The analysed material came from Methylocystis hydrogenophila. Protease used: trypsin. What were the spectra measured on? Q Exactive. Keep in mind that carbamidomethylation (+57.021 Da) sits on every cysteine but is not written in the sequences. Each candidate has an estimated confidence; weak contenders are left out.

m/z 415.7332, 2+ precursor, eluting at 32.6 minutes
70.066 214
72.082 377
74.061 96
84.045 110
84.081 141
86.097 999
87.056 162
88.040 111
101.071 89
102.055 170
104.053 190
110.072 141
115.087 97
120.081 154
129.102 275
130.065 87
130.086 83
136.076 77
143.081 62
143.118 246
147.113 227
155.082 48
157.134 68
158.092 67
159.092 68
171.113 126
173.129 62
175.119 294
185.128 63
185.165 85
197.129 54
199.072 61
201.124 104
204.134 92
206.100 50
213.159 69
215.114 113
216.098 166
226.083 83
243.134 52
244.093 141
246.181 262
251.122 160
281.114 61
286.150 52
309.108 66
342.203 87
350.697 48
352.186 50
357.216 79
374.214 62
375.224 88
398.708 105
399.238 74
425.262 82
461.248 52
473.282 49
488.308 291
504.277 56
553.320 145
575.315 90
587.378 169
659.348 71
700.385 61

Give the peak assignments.
72.082 is imm. V; 84.045 is imm. E-H2O; 84.081 is imm. K-NH3; 86.097 is imm. L/I; 87.056 is a1; 102.055 is imm. E; 129.102 is y1-H2O; 130.086 is y1-NH3; 147.113 is y1; 216.098 is a2; 226.083 is b2-H2O; 244.093 is b2; 246.181 is y2; 342.203 is internal EVL; 357.216 is y3-H2O; 375.224 is y3; 488.308 is y4; 587.378 is y5

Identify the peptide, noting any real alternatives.
NEVLEVK [almost certain]